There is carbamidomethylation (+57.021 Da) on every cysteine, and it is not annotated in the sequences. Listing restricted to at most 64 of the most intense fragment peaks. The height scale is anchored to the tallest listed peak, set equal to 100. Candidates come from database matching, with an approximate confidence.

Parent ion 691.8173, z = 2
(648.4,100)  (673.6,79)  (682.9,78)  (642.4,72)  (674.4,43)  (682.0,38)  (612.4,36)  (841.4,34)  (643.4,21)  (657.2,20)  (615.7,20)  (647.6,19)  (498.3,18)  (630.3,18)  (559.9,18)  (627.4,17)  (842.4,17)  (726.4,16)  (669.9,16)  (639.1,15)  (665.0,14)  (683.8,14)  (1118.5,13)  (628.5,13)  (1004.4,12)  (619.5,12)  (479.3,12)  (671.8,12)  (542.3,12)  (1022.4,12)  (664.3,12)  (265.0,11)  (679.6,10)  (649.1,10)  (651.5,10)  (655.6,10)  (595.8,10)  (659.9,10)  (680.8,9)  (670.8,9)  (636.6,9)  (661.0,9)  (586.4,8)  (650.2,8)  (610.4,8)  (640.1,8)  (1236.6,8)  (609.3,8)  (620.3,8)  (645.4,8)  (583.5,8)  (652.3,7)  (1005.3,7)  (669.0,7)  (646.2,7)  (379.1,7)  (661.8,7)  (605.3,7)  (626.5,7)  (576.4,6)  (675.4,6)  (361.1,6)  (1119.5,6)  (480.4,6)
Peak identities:
682.9,precursor-H2O(2+)
841.4,y7
657.2,b5
498.3,y4
559.9,y9(2+)
627.4,y5
842.4,y7 isotope
726.4,y6
1118.5,y9
1004.4,y8
542.3,b4
1022.4,b8
265.0,b2
1236.6,b10
609.3,y5-H2O
379.1,b3
1119.5,y9 isotope
Likeliest peptide: M(+31.99)TNYDVEHTIK, 90%
Modified residues: dioxidation on M1
Chemical formula: C58H91N15O22S
Calculated monoisotopic mass: 1381.6184 Da
Share of listed intensity explained: 28%
Cleavages seen: 8 of 10
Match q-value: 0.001
Protein's organism: Homo sapiens
Residues the ladder does not order: M1-T2, T9-I10

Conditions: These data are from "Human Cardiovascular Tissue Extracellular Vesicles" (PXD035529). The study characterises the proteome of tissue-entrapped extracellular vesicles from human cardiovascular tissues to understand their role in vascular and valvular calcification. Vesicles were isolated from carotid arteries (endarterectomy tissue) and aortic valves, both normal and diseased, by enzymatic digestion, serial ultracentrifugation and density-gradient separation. The protein sample was treated with trypsin for digestion. Instrument: Orbitrap Fusion Lumos (fragmentation by CID). Low-resolution MS/MS; allow 0.5 m/z on fragment masses.